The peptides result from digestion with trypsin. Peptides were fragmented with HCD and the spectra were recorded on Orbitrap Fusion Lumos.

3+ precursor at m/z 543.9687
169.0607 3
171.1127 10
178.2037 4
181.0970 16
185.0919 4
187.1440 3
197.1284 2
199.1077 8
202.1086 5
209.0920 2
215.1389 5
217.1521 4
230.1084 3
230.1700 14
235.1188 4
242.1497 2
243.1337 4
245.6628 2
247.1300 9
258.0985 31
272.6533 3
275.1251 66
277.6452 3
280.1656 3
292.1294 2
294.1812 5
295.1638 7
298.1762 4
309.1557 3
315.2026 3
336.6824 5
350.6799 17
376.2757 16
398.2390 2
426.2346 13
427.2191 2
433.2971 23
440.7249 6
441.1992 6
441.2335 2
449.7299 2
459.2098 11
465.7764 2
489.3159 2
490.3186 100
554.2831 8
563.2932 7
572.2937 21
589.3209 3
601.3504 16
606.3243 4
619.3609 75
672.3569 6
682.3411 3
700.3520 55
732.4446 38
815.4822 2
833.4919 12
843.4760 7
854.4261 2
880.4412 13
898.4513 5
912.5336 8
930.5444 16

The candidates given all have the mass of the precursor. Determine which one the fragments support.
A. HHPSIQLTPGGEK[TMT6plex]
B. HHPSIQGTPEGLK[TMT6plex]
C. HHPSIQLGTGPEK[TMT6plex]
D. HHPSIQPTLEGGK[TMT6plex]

D, i.e. HHPSIQPTLEGGK[TMT6plex].

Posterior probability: 0.99
Assigned peaks: 376.2757: y1 | 433.2971: y2 | 217.1521: y2^2 | 490.3186: y3 | 245.6628: y3^2 | 619.3609: y4 | 732.4446: y5 | 833.4919: y6 | 930.5444: y7 | 465.7764: y7^2 | 275.1251: b2 | 459.2098: b4 | 230.1084: b4^2 | 572.2937: b5 | 700.3520: b6 | 350.6799: b6^2 | 898.4513: b8 | 449.7299: b8^2 | 601.3504: y4-H2O | 815.4822: y6-H2O | 912.5336: y7-H2O | 441.1992: b4-H2O | 554.2831: b5-H2O | 277.6452: b5-H2O^2 | 682.3411: b6-H2O | 880.4412: b8-H2O | 440.7249: b8-H2O^2 | 247.1300: a2 | 672.3569: a6 | 171.1127: internal PT-CO | 181.0970: internal PT-H2O | 185.0919: internal PS | 187.1440: internal TL-CO | 197.1284: internal TL-H2O | 199.1077: internal PT | 215.1389: internal TL | 235.1188: internal HP | 242.1497: internal IQ | 243.1337: internal LE | 280.1656: internal PSI-H2O | 298.1762: internal PSI | 426.2346: internal PSIQ | 441.2335: internal PTLE | 230.1700: whole tag